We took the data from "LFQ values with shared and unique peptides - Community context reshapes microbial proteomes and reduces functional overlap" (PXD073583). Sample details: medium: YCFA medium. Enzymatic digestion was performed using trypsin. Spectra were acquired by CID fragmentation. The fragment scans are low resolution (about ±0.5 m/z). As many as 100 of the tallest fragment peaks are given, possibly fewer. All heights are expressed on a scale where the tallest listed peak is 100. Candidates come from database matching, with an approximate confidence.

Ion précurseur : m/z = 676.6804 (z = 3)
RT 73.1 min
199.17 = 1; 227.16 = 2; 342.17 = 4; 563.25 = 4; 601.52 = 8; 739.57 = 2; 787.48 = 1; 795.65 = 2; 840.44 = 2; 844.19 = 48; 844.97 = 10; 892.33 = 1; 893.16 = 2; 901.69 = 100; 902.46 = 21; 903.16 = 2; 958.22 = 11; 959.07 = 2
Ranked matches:
1. ILDPISSYVGDLDNHELK (about even, 60%)
Observed mass: 2027.019 Da
Interpreted peaks: b2 (227.16), b3 (342.17), y15^3 (563.25), y16^3 (601.52), y14^2 (795.65), y15^2 (844.19), y16^2 (901.69), y17^2 (958.22)